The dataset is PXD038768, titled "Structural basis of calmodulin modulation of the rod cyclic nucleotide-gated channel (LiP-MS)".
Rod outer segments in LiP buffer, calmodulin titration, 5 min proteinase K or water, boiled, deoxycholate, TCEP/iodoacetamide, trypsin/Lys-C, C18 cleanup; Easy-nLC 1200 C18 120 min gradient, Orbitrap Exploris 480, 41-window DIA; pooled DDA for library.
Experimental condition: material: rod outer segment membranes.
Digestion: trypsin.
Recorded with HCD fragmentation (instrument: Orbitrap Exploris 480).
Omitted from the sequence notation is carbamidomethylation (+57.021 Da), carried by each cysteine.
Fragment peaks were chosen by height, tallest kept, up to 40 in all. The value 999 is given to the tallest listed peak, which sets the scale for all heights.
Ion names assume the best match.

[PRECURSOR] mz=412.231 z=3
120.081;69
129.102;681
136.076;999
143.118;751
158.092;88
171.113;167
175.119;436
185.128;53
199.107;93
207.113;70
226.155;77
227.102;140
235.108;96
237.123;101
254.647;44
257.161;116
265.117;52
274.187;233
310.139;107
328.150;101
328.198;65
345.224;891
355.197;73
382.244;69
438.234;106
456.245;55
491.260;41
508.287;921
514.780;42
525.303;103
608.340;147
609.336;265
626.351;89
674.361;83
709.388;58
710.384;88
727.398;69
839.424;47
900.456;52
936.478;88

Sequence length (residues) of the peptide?
11 residues long.

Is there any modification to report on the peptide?
No modifications to list.

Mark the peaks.
y1 = 175.12 | y2 = 274.19 | y3 = 345.22 | y4 = 508.29 | y4²⁺ = 254.65 | y5 = 609.34 | y6 = 710.38 | y7 = 839.42 | y8 = 936.48 | b2 = 171.11 | b5 = 525.30 | b6 = 626.35 | b7 = 727.40 | y1-NH3 = 158.09 | y2-NH3 = 257.16 | y3-NH3 = 328.20 | y4-NH3 = 491.26 | b6-H2O = 608.34 | b7-H2O = 709.39 | b7-H2O²⁺ = 355.20 | a2 = 143.12 | internal-PE-CO = 199.11 | internal-YA-CO = 207.11 | internal-KP = 226.16 | internal-PE = 227.10 | internal-YA = 235.11 | internal-TY-CO = 237.12 | internal-TY = 265.12 | internal-PET-H2O = 310.14 | internal-PET = 328.15 | internal-KPET = 456.25 | imm Y = 136.08

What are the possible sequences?
1. GLKPETTYAVR | 99%

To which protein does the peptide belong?
Neural cell adhesion molecule 1 (NCAM1, P31836), residues 574 to 584 (shared; other genes: 1).